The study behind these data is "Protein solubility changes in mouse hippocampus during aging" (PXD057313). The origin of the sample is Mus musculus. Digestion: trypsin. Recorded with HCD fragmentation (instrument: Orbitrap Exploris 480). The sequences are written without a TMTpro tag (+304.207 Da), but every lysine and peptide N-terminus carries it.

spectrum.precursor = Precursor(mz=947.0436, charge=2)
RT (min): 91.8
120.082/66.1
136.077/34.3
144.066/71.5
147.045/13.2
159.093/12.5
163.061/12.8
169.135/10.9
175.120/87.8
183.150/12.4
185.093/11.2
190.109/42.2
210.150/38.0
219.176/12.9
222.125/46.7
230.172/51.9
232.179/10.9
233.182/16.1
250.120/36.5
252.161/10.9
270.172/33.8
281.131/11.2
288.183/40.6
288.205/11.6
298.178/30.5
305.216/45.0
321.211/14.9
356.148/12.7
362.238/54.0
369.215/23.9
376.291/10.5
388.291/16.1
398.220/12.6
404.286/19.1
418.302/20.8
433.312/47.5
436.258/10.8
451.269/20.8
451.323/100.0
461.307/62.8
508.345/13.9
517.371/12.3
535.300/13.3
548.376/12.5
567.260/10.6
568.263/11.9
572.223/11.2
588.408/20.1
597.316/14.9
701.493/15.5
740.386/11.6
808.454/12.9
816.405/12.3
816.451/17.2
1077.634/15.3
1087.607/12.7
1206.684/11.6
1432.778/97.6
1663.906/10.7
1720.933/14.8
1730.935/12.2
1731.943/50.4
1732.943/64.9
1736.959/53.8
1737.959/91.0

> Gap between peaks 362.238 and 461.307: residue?
The residue matching the gap of 99.069 is valine (V), residue mass 99.068.

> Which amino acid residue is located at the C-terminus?
Arginine, i.e. R.

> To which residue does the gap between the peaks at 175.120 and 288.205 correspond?
The residue mass of leucine or isoleucine (L/I) is 113.084, which matches the gap of 113.085.

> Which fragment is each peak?
y1 at 175.120, y2 at 288.205, y3 at 451.269, y9 at 1077.634, y10 at 1206.684, y12 at 1432.778, b1 at 362.238, b2 at 461.307, b5 at 816.451, b8 at 1087.607, a2 at 433.312, internal PEE at 356.148, Imm-Y at 136.077, whole tag at 305.216

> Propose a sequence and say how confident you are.
GVPEELTGLLEYLR
Assignment confidence: 0.99

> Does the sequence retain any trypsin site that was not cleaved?
None were missed.